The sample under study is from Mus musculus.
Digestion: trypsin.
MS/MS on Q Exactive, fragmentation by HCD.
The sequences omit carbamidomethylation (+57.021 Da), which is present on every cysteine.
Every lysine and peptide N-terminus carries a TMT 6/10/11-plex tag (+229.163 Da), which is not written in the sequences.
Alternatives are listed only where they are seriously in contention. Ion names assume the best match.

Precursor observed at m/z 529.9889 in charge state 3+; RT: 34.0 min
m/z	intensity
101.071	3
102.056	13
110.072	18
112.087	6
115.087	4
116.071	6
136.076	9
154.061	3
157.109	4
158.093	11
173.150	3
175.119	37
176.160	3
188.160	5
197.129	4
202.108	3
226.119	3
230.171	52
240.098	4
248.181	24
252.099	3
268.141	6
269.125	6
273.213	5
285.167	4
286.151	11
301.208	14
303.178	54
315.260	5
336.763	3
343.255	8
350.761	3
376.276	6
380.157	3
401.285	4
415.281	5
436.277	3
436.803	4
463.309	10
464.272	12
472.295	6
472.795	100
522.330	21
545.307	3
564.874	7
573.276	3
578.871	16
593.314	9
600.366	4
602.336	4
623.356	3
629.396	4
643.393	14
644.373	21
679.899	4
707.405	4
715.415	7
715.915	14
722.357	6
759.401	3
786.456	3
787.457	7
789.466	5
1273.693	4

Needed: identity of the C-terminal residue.
The residue is arginine (R).

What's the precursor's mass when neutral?
(m/z − 1.00728) × 3 = 1586.945 Da.

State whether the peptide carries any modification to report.
No modification to report.

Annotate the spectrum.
{"175.119": "y1 +R", "303.178": "y2 +Q", "545.307": "y4 +LE", "644.373": "y5 +V", "759.401": "y6 +D", "623.356": "y8^2 +KE", "343.255": "b1 +L", "350.761": "b2^2 +K", "415.281": "b3^2 +E", "472.795": "b4^2 +D", "522.330": "b5^2 +V", "578.871": "b6^2 +L", "643.393": "b7^2 +E", "157.109": "y1-18", "158.093": "y1-17", "285.167": "y2-18", "286.151": "y2-17", "315.260": "a1", "602.336": "KED internal", "101.071": "imm Q", "102.056": "imm E", "112.087": "imm R-17", "230.171": "whole tag"}

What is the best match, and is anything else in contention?
#1 LKEDVLEQR (confident, 99%)

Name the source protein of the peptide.
U3 small nucleolar RNA-interacting protein 2 (Rrp9, Q91WM3), residues 112 to 120.

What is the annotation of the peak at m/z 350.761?
It is b2^2 at m/z 350.761: the first 2 residues (LK), charge 2+.

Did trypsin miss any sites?
Yes: after K2 (1 in all).

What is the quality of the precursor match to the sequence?
The m/z calculates to 529.9872, so the error is +3.2 ppm.